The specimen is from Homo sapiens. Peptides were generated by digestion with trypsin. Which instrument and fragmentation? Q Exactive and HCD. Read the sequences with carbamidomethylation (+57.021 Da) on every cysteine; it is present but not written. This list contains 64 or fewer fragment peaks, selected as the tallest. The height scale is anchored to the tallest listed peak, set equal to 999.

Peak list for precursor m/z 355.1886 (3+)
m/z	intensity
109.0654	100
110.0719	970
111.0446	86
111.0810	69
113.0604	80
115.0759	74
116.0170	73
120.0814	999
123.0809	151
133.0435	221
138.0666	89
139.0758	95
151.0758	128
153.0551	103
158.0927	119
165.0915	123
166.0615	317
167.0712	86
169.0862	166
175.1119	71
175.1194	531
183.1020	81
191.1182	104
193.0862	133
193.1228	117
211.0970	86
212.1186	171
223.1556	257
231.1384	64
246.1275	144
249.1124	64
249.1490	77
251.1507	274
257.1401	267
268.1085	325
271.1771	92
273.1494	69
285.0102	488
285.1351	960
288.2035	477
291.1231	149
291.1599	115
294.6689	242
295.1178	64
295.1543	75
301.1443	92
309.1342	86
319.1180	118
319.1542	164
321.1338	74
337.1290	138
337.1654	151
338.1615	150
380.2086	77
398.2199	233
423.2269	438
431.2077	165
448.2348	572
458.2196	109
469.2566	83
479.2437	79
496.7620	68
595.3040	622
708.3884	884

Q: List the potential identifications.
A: AFHLFCLR - high

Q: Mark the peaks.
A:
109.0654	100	?
110.0719	970	Imm-H
111.0446	86	?
111.0810	69	?
113.0604	80	?
115.0759	74	?
116.0170	73	?
120.0814	999	Imm-F
123.0809	151	?
133.0435	221	Imm-C(cam)
138.0666	89	?
139.0758	95	?
151.0758	128	?
153.0551	103	?
158.0927	119	y1-NH3+
165.0915	123	?
166.0615	317	?
167.0712	86	?
169.0862	166	?
175.1119	71	?
175.1194	531	y1+
183.1020	81	?
191.1182	104	a2+
193.0862	133	?
193.1228	117	?
211.0970	86	?
212.1186	171	?
223.1556	257	int. HL-CO
231.1384	64	?
246.1275	144	?
249.1124	64	?
249.1490	77	?
251.1507	274	int. HL
257.1401	267	int. FH-CO
268.1085	325	?
271.1771	92	y2-NH3+
273.1494	69	?
285.0102	488	?
285.1351	960	int. FH
288.2035	477	y2+
291.1231	149	?
291.1599	115	?
294.6689	242	?
295.1178	64	?
295.1543	75	?
301.1443	92	?
309.1342	86	?
319.1180	118	?
319.1542	164	?
321.1338	74	?
337.1290	138	?
337.1654	151	?
338.1615	150	b3-H2O+
380.2086	77	?
398.2199	233	int. FHL
423.2269	438	y6++
431.2077	165	y3-NH3+
448.2348	572	y3+
458.2196	109	?
469.2566	83	b4+
479.2437	79	?
496.7620	68	y7++
595.3040	622	y4+
708.3884	884	y5+

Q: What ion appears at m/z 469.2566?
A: The identity of the m/z 469.2566 peak is b4+: the first 4 residues (AFHL), charge 1+.